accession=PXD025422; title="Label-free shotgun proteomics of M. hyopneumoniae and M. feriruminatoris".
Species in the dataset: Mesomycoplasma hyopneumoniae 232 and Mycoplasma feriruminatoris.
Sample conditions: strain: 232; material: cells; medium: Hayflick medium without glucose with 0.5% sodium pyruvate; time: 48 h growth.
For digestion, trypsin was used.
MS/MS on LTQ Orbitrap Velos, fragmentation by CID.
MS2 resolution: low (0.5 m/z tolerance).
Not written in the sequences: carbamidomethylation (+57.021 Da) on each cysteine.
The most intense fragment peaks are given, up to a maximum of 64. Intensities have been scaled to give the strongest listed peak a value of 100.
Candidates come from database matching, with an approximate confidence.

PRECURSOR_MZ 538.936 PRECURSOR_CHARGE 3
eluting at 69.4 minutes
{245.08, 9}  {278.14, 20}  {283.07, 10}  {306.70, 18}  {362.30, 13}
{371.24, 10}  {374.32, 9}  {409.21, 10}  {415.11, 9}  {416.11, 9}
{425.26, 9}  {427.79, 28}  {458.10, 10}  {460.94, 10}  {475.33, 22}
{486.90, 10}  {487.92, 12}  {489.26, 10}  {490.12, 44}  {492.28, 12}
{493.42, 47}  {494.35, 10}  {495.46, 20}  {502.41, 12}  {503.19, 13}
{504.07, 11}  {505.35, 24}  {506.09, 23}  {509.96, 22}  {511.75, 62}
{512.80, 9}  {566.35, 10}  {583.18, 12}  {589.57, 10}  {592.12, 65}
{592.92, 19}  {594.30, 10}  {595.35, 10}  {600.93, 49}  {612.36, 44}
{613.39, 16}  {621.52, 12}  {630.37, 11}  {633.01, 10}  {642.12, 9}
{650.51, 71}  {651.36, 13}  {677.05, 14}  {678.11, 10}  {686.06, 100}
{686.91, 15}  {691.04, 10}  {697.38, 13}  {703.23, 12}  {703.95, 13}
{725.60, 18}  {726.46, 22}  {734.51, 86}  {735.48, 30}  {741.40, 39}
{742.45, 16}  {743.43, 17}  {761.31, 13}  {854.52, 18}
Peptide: M(ox)PAVQSMIEHTLNK
Confidence: near certain
Modified residues: oxidation on M1 | Chemical formula: C68H115N19O22S2 | Calculated mass: 1613.7905 Da | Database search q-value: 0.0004 | Source protein: Chaperone protein DnaK (dnaK, Q49539) | Protein's organism: Mesomycoplasma hyopneumoniae | Neutral mass: 1613.786 Da
Labelled peaks: 686.06 y12++ | 734.51 y13++ | 650.51 y11++ | 600.93 y10++ | 493.42 y8++ | 612.36 y5 | 490.12 y13+++ | 741.40 y6 | 427.79 y7++ | 475.33 y4 | 854.52 y7 | 742.45 y6 13C | 613.39 y5 13C | 761.31 b7 | 502.41 b9++ | 621.52 b11++ | 630.37 b6 | 374.32 y3 | 245.08 b2 | 415.11 b4